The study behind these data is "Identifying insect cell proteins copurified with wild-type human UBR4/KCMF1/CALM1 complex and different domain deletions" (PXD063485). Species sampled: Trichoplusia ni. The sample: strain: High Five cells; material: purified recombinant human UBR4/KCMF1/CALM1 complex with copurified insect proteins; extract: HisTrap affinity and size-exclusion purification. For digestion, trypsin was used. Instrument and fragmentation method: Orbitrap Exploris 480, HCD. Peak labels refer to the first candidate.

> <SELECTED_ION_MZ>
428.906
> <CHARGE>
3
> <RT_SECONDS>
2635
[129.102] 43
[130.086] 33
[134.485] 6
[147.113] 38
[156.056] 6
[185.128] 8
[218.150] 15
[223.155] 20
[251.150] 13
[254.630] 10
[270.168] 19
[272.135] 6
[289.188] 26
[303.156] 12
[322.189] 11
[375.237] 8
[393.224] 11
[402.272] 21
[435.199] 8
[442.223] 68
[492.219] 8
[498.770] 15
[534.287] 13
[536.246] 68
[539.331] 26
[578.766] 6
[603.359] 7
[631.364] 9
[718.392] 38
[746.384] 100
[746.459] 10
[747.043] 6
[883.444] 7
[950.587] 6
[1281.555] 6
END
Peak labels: y1 +K = 147.113; y2 +A = 218.150; y3 +A = 289.188; y4 +I = 402.272; y5 +H = 539.331; y5^2 = 270.168; y7^2 +PL = 375.237; b2 +DR = 272.135; b3 +Y = 435.199; b4 +T = 536.246; b6 +PL = 746.384; b7 +H = 883.444; b7^2 = 442.223; b8^2 +I = 498.770; b9^2 +A = 534.287; y1-18 = 129.102; y1-17 = 130.086; a6 = 718.392; internal-IA = 185.128; internal-LH-28 = 223.155; internal-LH = 251.150; internal-HIA = 322.189; internal-HIAA = 393.224; internal-PLHIAA = 603.359
Putative peptide: DRYTPLHIAAK (almost certain)
PTMs: none
Molecular formula: C58H93N17O16
Explained intensity: 88%
Protein: Ankyrin-1-like isoform X1 (LOC113497879, A0A7E5VYS0)
Organism: Trichoplusia ni
Precursor neutral mass: 1283.696 Da